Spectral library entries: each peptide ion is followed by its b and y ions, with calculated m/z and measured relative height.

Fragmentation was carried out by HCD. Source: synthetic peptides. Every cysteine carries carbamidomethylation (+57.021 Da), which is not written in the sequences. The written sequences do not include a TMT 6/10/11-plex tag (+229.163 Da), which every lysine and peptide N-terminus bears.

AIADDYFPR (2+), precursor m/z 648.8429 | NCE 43
175.119	367	y1
272.172	510	y2
301.207	714	b1
414.291	336	b2
419.240	92	y3
485.328	153	b3
582.303	724	y4
600.355	296	b4
697.330	224	y5
715.382	999	b5
812.357	20	y6
878.446	112	b6
883.394	41	y7
996.479	20	y8
1025.514	10	b7

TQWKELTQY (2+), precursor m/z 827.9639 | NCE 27
310.140	50	y2
331.218	140	b1
411.187	30	y3
459.276	140	b2
501.810	120	b4²⁺
566.332	370	b5²⁺
622.874	519	b6²⁺
645.356	80	b3
673.398	599	b7²⁺
737.427	999	b8²⁺
1002.614	40	b4
1010.572	90	y6
1131.656	50	b5
1196.651	90	y7
1244.740	80	b6
1324.710	80	y8
1345.788	60	b7

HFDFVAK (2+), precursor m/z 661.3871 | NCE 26
367.229	559	b1
376.276	679	y1
447.313	280	y2
514.298	210	b2
546.381	160	y3
629.324	999	b3
693.450	969	y4
776.393	130	b4
808.477	350	y5
875.461	170	b5
946.498	150	b6
955.545	539	y6

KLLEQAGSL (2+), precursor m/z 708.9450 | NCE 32
132.102	60	y1
219.134	110	y2
276.155	20	y3
347.193	20	y4
471.823	529	b4²⁺
475.251	20	y5
535.852	999	b5²⁺
571.371	619	b6²⁺
587.428	110	b1
599.882	639	b7²⁺
643.398	410	b8²⁺
813.596	70	b3
942.639	100	b4
1070.697	50	b5
1141.734	20	b6
1198.756	20	b7

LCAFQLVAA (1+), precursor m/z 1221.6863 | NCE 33
343.254	190	b1
503.285	250	b2
574.322	330	b3
721.390	440	b4
849.449	999	b5
962.533	759	b6
1061.602	450	b7
1132.639	160	b8

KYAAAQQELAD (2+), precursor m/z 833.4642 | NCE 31
205.082	30	y2
318.166	10	y3
482.305	60	b5²⁺
546.334	170	b6²⁺
610.364	270	b7²⁺
674.885	999	b8²⁺
731.427	529	b9²⁺
766.945	260	b10²⁺
821.529	20	b3
892.566	40	b4
963.603	50	b5
1091.661	60	b6
1219.720	20	b7
1348.763	20	b8